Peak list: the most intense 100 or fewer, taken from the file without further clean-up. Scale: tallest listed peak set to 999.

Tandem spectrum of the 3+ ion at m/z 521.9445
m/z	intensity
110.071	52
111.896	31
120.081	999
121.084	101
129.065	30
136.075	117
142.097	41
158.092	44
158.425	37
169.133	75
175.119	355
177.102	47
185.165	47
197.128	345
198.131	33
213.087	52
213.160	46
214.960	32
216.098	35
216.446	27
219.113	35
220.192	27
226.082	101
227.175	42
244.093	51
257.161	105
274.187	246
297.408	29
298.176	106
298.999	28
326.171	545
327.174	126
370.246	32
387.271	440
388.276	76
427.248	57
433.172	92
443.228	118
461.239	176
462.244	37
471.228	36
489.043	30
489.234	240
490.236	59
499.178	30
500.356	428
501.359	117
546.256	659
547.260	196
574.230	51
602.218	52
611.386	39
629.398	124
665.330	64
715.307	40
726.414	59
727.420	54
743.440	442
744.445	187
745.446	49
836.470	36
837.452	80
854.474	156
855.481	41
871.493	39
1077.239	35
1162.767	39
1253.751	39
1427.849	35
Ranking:
* (+26)-LGEYGFQNELIVR	0.90
Calculated mass: 1562.8093 Da
Mass error: +1.5 ppm
Intensity explained: 86%
Bonds covered: 11 of 12
Measured neutral mass: 1562.812 Da
Residues whose order the peaks leave open: L1-G2
Assigned peaks: 120.081 is imm F, 121.084 is imm F M+1, 136.075 is imm Y, 158.092 is y(1)-NH3, 169.133 is a(2), 175.119 is y(1), 185.165 is internal IV-CO, 197.128 is b(2), 198.131 is b(2) M+1, 213.160 is internal IV, 216.098 is internal NE-CO, 226.082 is internal NE-H2O, 227.175 is internal LI, 244.093 is internal NE, 257.161 is y(2)-NH3, 274.187 is y(2), 298.176 is a(3), 326.171 is b(3), 327.174 is b(3) M+1, 370.246 is y(3)-NH3, 387.271 is y(3), 388.276 is y(3) M+1, 427.248 is y(7)-H2O(2+), 461.239 is a(4), 462.244 is a(4) M+1, 471.228 is b(4)-H2O, 489.234 is b(4), 490.236 is b(4) M+1, 500.356 is y(4), 501.359 is y(4) M+1, 546.256 is b(5), 547.260 is b(5) M+1, 611.386 is y(5)-H2O, 629.398 is y(5), 726.414 is y(6)-NH3, 727.420 is y(6)-NH3 M+1, 743.440 is y(6), 744.445 is y(6) M+1, 745.446 is y(6) M+2, 854.474 is y(7)-NH3, 855.481 is y(7)-NH3 M+1, 871.493 is y(7)

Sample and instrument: Proteins were subjected to digestion with trypsin. The instrument was Q Exactive.